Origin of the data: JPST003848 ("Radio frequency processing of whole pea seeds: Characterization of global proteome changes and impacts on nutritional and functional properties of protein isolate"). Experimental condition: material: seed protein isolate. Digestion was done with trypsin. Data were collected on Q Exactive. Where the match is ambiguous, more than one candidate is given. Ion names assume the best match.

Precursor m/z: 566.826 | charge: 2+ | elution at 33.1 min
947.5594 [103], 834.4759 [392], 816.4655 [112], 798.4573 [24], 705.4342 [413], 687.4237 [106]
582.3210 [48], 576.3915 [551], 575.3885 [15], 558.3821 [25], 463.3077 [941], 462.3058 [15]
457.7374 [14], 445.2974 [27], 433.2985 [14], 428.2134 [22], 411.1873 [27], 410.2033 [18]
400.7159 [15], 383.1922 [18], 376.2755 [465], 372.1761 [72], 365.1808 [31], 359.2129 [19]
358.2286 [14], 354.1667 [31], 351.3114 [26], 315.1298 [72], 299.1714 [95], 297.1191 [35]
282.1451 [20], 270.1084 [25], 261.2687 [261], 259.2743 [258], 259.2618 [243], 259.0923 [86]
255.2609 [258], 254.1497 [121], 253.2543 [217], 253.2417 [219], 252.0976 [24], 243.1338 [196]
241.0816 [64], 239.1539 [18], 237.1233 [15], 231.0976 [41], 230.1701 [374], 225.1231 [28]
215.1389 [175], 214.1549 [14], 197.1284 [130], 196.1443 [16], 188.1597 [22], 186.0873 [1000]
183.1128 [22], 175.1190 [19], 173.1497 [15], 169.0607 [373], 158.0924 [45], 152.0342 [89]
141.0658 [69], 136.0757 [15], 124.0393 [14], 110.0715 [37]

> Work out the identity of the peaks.
y1+ +K(tmt) 376.2755, y2+ +S 463.3077, y3+ +L 576.3915, y4+ +E 705.4342, y5+ +E 834.4759, y6+ +I 947.5594, b2+ +GQ 186.0873, b3+ +I 299.1714, b4+ +E 428.2134, y2-H2O+ 445.2974, y3-H2O+ 558.3821, y4-H2O+ 687.4237, y5-H2O+ 816.4655, b2-NH3+ 169.0607, b3-NH3+ 282.1451, b4-H2O+ 410.2033, b4-NH3+ 411.1873, a2+ 158.0924, int IE-CO 215.1389, int IE-H2O 225.1231, int EE-CO 231.0976, int EE-H2O 241.0816, int IE 243.1338, int EE 259.0923, int IEE-H2O 354.1667, int IEE 372.1761, cleaved tag 230.1701

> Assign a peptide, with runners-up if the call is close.
GQIEELSK(tmt)
Posterior probability: 99%